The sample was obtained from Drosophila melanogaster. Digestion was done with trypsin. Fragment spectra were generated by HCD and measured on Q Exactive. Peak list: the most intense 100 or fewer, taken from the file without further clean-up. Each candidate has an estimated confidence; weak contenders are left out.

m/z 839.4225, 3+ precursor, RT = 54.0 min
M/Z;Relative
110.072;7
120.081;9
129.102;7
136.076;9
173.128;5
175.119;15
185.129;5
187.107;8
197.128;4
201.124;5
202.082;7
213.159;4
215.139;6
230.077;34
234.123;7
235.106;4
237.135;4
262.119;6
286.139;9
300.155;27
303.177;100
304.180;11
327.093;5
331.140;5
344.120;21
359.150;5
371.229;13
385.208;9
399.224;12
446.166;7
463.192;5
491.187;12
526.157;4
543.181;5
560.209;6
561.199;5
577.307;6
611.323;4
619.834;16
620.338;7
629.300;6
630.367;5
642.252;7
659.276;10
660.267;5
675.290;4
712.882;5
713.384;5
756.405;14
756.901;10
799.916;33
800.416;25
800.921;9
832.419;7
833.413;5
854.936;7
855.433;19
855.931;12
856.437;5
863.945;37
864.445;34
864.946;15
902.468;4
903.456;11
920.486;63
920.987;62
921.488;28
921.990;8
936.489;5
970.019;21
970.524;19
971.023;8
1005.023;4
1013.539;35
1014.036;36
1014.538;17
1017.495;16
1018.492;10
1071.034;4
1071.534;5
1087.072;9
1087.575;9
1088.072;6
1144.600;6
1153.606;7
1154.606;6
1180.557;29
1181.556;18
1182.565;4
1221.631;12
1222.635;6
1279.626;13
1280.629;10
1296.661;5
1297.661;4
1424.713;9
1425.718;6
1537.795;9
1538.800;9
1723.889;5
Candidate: NDNFSVIQSSSVPTGVVRPNDQR [0.99]
Mods: none | Chemical formula: C105H170N34O38 | Monoisotopic mass: 2515.2415 Da | Organism: Drosophila melanogaster | Measured neutral mass: 2515.246 Da | Peptide ends: one end was not made by the enzyme | Order not shown by the fragments: N1-D2, S11-V12, P13-R18, P19-D21
Peak annotations: immonium F at 120.081, y1 at 175.119, int(SV) at 187.107, int(VP) at 197.128, a2 at 202.082, int(VI) at 213.159, b2 at 230.077, int(NF-CO) at 234.123, int(FS) at 235.106, int(NF) at 262.119, y2 at 303.177, y2 13C at 304.180, b3-NH3 at 327.093, b3 at 344.120, int(SVPT) at 385.208, a4 at 463.192, b4 at 491.187, b5-H2O at 560.209, b5-NH3 at 561.199, y11-NH3 2+ at 611.323, y11 2+ at 619.834, y11 2+ 13C at 620.338, y5 at 629.300, b6-H2O at 659.276, b6-NH3 at 660.267, y13 2+ at 712.882, y13 2+ 13C at 713.384, y14 2+ at 756.405, y14 2+ 13C at 756.901, y15 2+ at 799.916, y15 2+ 13C at 800.416, y15 2+ 13C2 at 800.921, y16-H2O 2+ at 854.936, y16-NH3 2+ at 855.433, y16-NH3 2+ 13C at 855.931, y16-NH3 2+ 13C2 at 856.437, y16 2+ at 863.945, y16 2+ 13C at 864.445, y16 2+ 13C2 at 864.946, y17 2+ at 920.486, y17 2+ 13C at 920.987, y17 2+ 13C2 at 921.488, y17 2+ 13C3 at 921.990, y18 2+ at 970.019, y18 2+ 13C at 970.524, y18 2+ 13C2 at 971.023, y19-NH3 2+ at 1005.023, y19 2+ at 1013.539, y19 2+ 13C at 1014.036, y19 2+ 13C2 at 1014.538, y20 2+ at 1087.072, y20 2+ 13C at 1087.575, y20 2+ 13C2 at 1088.072, y11-NH3 at 1221.631, y11-NH3 13C at 1222.635